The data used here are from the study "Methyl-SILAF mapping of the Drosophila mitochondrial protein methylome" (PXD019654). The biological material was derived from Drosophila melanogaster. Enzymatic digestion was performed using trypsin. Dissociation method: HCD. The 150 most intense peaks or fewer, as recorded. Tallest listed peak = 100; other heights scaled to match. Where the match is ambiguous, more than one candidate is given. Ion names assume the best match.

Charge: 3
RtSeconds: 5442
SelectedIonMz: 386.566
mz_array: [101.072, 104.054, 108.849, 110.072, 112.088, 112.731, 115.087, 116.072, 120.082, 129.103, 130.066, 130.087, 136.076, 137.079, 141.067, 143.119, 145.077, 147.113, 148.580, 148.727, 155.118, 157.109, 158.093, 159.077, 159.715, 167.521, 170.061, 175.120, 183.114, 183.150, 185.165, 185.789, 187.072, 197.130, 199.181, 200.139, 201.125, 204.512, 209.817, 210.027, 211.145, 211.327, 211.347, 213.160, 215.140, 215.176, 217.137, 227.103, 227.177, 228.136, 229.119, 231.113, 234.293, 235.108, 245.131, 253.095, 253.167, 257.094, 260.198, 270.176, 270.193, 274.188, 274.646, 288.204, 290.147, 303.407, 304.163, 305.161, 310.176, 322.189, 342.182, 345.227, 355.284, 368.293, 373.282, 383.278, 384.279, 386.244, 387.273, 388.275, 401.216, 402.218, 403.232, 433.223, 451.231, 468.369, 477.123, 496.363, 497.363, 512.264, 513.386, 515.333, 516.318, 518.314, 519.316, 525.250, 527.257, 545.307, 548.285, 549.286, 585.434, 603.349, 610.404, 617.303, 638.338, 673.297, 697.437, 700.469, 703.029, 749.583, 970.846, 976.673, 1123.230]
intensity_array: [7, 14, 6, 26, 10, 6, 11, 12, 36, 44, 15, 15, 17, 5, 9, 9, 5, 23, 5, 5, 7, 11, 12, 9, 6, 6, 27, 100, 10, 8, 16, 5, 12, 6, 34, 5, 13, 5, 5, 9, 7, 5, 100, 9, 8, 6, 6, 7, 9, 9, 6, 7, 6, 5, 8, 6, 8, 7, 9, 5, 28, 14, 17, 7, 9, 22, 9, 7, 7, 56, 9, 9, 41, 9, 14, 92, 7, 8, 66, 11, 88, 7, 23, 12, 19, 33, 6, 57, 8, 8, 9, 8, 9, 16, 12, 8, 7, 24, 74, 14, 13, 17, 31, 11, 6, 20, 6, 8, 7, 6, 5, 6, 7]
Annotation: immonium R-NH3 = 112.088, immonium F = 120.082, y1-H2O = 157.109, y1-NH3 = 158.093, y1 = 175.120, b2-NH3 = 253.167, b2 = 270.193, y4 2+ = 274.646, y2-NH3 = 305.161, y2 = 322.189, b6-H2O 2+ = 345.227, a3 = 355.284, b3 = 383.278, b3 isotope = 384.279, y3-H2O = 433.223, y3 = 451.231, a4 = 468.369, b4 = 496.363, b4 isotope = 497.363, y4 = 548.285, y4 isotope = 549.286, b5 = 610.404
Assignment: RLIINPEFR
ID confidence: secure, 99%
PTMs: none
Elemental formula: C53H88N16O13
Backbone bonds with an ion: 7 of 8
Precursor neutral mass: 1156.676 Da
Order taken from the database: R1-L2